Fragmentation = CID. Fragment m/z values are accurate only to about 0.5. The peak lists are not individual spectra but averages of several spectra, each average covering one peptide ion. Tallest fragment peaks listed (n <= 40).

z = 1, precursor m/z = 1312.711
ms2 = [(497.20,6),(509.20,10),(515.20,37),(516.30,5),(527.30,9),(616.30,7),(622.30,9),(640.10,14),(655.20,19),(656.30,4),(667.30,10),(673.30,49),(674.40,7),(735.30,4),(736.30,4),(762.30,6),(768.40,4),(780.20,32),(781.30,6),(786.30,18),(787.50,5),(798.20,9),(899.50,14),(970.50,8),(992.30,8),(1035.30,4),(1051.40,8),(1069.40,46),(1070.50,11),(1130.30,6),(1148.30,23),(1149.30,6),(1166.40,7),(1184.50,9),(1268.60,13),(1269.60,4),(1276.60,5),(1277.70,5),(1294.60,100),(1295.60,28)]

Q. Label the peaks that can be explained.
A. 515.20 = y5, 673.30 = y7 +GT, 786.30 = y8 +I, 899.50 = y9 +L, 970.50 = y10 +A, 1069.40 = y11 +V, 1184.50 = y12 +D, 527.30 = b6, 640.10 = b7 +I, 798.20 = b9 +GT, 655.20 = y7-H2O, 1051.40 = y11-H2O, 622.30 = b7-H2O, 780.20 = b9-H2O, 992.30 = b11-H2O, 1148.30 = b13-H2O, 1294.60 = precursor-H2O, 516.30 = y5 iso1, 656.30 = y7-H2O iso1, 674.40 = y7 iso1, 781.30 = b9-H2O iso1, 1070.50 = y11 iso1, 1149.30 = b13-H2O iso1

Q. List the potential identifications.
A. GADVALIGTPDGVK (almost certain, 99%)

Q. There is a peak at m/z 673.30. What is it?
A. m/z 673.30 is y7: the last 7 residues (GTPDGVK), charge 1+.

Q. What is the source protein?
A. Ribose-5-phosphate isomerase A (rpiA, P0A7Z0), residues 202 to 215.

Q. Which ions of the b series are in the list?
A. b6, b7 and b9.